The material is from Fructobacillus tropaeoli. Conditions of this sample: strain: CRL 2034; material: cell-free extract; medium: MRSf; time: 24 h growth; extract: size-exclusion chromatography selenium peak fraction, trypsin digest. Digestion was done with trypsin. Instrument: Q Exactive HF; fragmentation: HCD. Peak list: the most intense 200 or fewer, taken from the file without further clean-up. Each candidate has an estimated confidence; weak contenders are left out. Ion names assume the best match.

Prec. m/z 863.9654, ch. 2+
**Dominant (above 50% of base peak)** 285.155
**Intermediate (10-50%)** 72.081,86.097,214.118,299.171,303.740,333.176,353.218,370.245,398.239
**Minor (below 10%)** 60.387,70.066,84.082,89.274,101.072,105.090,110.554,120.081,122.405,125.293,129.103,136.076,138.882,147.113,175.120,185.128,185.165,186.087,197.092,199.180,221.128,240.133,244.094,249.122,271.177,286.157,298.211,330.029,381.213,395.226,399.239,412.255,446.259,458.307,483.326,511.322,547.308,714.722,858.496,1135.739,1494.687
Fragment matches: y1 (147.113), y3 (333.176), y4 (446.259), y5 (547.308), y8 (858.496), b2 (214.118), b3 (285.155), b4 (398.239), b5 (511.322), y1-H2O (129.103), b2-NH3 (197.092), b4-NH3 (381.213), a4 (370.245), a5 (483.326), int. AL (185.128), int. NA (186.087), int. DQ (244.094), int. ALI (298.211), int. NAL (299.171), int. NALI (412.255), immonium P (70.066), immonium V (72.081), immonium K-NH3 (84.082), immonium L/I (86.097), immonium Q (101.072), b3 M+1 (286.157), b4 M+1 (399.239)
Best hit: VNALIDQDPTLTIGEK (prob. 99%)
PTMs: none; Elemental formula: C75H127N19O27; Calculated monoisotopic mass: 1725.9149 Da; Cleavages seen: 9 of 15; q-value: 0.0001; Protein: DUF1542 domain-containing protein (FTRO_0010680, A0A3F3GW66); Species: Fructobacillus tropaeoli; Measured neutral mass: 1725.916 Da